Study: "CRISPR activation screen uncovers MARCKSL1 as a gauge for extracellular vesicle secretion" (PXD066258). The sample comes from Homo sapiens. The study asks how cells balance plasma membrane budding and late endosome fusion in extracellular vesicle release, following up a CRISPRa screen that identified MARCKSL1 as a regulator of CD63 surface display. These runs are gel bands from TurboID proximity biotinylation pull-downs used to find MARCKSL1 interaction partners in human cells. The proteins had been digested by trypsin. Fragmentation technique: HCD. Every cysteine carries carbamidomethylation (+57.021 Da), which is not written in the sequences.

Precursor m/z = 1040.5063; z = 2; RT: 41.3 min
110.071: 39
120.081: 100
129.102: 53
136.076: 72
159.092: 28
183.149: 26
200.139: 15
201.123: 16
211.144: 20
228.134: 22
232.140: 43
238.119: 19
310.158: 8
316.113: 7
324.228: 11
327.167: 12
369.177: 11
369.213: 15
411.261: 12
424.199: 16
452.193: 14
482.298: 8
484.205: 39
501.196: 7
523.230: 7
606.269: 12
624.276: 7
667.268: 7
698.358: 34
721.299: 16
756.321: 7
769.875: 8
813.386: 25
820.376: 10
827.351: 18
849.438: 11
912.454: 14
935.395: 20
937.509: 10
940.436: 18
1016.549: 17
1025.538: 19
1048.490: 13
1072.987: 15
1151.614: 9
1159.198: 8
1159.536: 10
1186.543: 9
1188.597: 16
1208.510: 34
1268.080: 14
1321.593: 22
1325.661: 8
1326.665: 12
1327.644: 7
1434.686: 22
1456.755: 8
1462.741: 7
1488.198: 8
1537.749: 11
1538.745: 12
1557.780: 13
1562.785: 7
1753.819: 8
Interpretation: LNVDGFLLCIDVSQGCNR
Conf.: 99%
Modifications: only the fixed ones | Calculated mass: 2078.9877 Da | Protein: Rho GTPase-activating protein 5 (ARHGAP5, Q13017) | Organism: Homo sapiens | Neutral mass: 2078.998 Da
Ion assignments:
110.071: 39 (n/a)
120.081: 100 (immonium F)
129.102: 53 (n/a)
136.076: 72 (n/a)
159.092: 28 (n/a)
183.149: 26 (n/a)
200.139: 15 (a2)
201.123: 16 (n/a)
211.144: 20 (n/a)
228.134: 22 (b2)
232.140: 43 (n/a)
238.119: 19 (n/a)
310.158: 8 (n/a)
316.113: 7 (n/a)
324.228: 11 (n/a)
327.167: 12 (n/a)
369.177: 11 (n/a)
369.213: 15 (n/a)
411.261: 12 (n/a)
424.199: 16 (n/a)
452.193: 14 (n/a)
482.298: 8 (n/a)
484.205: 39 (n/a)
501.196: 7 (n/a)
523.230: 7 (n/a)
606.269: 12 (n/a)
624.276: 7 (n/a)
667.268: 7 (n/a)
698.358: 34 (n/a)
721.299: 16 (y6)
756.321: 7 (n/a)
769.875: 8 (n/a)
813.386: 25 (n/a)
820.376: 10 (y7)
827.351: 18 (n/a)
849.438: 11 (n/a)
912.454: 14 (n/a)
935.395: 20 (y8)
937.509: 10 (n/a)
940.436: 18 (n/a)
1016.549: 17 (n/a)
1025.538: 19 (n/a)
1048.490: 13 (y9)
1072.987: 15 (n/a)
1151.614: 9 (n/a)
1159.198: 8 (n/a)
1159.536: 10 (n/a)
1186.543: 9 (n/a)
1188.597: 16 (n/a)
1208.510: 34 (y10)
1268.080: 14 (n/a)
1321.593: 22 (y11)
1325.661: 8 (n/a)
1326.665: 12 (n/a)
1327.644: 7 (n/a)
1434.686: 22 (y12)
1456.755: 8 (n/a)
1462.741: 7 (n/a)
1488.198: 8 (n/a)
1537.749: 11 (n/a)
1538.745: 12 (n/a)
1557.780: 13 (b14-NH3)
1562.785: 7 (n/a)
1753.819: 8 (y15)